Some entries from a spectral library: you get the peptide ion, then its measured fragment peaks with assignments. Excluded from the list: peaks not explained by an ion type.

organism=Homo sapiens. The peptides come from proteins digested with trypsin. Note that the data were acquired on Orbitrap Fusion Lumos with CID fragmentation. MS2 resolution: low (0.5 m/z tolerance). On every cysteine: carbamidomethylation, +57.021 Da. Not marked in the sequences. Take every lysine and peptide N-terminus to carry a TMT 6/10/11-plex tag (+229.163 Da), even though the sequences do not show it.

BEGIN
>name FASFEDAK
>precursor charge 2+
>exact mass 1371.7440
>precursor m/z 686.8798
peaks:
- 349.3 (7) <a1+>
- 376.4 (16) <y1+>
- 377.3 (16) <b1+>
- 447.4 (89) <y2+>
- 448.3 (17) <b2+>
- 463.4 (4) <y6++>
- 535.3 (14) <b3+>
- 562.3 (17) <y3+>
- 678.0 (23) <precursor-H2O++>
- 783.5 (4) <a5+>
- 811.5 (14) <b5+>
- 838.5 (13) <y5+>
- 925.5 (20) <y6+>
- 926.5 (100) <b6+>
- 927.6 (4) <b6+ M+1>
- 996.6 (25) <y7+>
END
Estimated confidence: confident, 99%

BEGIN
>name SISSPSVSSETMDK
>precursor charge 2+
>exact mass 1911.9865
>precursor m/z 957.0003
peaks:
- 317.2 (33) <b1+>
- 376.3 (100) <y1+>
- 377.3 (21) <y1+ M+1>
- 402.3 (21) <a2+>
- 430.3 (34) <b2+>
- 431.3 (12) <b2+ M+1>
- 491.4 (21) <y2+>
- 499.3 (13) <b3-H2O+>
- 517.4 (51) <b3+>
- 518.4 (19) <b3+ M+1>
- 576.5 (18) <a4+>
- 586.4 (30) <b4-H2O+>
- 604.4 (75) <b4+>
- 622.4 (16) <y3+>
- 723.5 (44) <y4+>
- 788.5 (24) <b6+>
- 870.6 (12) <b7-NH3+>
- 887.6 (31) <b7+>
- 939.6 (72) <y6+>
- 940.6 (26) <y6+ M+1>
- 1026.6 (59) <y7+>
- 1190.7 (23) <b10+>
- 1292.7 (30) <y10-NH3+>
- 1309.7 (86) <y10+>
- 1396.8 (20) <y11+>
- 1483.8 (32) <y12+>
- 1537.8 (38) <b13+>
END
Estimated confidence: confident, 99%

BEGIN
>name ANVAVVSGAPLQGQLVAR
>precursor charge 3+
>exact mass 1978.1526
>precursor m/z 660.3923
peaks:
- 246.2 (9) <y2+>
- 342.9 (10) <b5++>
- 345.3 (6) <y3+>
- 392.5 (46) <b6++>
- 436.0 (14) <b7++>
- 458.3 (5) <y4+>
- 459.3 (2) <y4+ M+1>
- 464.5 (21) <b8++>
- 491.6 (100) <y9++>
- 500.1 (60) <b9++>
- 527.1 (11) <y10++>
- 555.5 (11) <y11++>
- 585.4 (8) <b4+>
- 599.2 (11) <y12++>
- 643.4 (21) <y6+>
- 644.4 (10) <y6+ M+1>
- 684.5 (26) <b5+>
- 771.5 (9) <y7+>
- 783.5 (11) <b6+>
- 870.6 (4) <b7+>
- 927.6 (4) <b8+>
- 981.6 (53) <y9+>
- 998.6 (36) <b9+>
- 1109.7 (3) <y11+>
- 1196.7 (2) <y12+>
END
Estimated confidence: confident, 99%